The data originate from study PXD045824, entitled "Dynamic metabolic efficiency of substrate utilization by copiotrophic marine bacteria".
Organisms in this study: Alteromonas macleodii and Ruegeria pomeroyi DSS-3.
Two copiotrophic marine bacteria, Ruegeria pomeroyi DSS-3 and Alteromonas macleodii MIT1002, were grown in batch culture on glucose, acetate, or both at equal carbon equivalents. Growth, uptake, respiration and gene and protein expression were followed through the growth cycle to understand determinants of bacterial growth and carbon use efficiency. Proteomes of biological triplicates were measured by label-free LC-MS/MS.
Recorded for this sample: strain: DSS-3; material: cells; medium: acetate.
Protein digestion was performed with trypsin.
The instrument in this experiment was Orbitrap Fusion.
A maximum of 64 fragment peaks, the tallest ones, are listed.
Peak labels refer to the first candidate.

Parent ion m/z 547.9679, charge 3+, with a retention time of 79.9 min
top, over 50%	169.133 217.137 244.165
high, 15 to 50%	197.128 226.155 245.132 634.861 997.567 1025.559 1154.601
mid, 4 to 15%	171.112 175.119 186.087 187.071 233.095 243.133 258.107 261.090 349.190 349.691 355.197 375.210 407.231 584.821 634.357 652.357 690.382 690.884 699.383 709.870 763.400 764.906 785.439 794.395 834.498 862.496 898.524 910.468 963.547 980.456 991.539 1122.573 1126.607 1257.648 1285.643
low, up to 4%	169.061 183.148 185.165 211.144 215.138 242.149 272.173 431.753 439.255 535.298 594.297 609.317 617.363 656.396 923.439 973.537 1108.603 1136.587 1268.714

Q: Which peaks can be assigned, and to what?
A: 244.165 -> y2 +PK | 407.231 -> y3 +Y | 617.363 -> y5 +PL | 1268.714 -> y11 | 634.861 -> y11++ | 699.383 -> y12++ +E | 764.906 -> y13++ +M | 245.132 -> b2 +IM | 1122.573 -> b10 | 226.155 -> y2-H2O | 690.382 -> y12-H2O++ | 217.137 -> a2 | 652.357 -> int(PVARPM) | 690.884 -> y12-H2O++ 13C

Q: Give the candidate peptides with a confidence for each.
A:
* IMEPVARPMPLYPK, 0.99

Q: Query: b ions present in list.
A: b2 and b10.

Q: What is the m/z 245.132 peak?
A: The signal at m/z 245.132 corresponds to b2, namely the first 2 residues (IM), charge 1+.

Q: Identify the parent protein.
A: Signal recognition particle receptor FtsY (ftsY, Q5LTS4, Ruegeria pomeroyi), residues 170 to 183.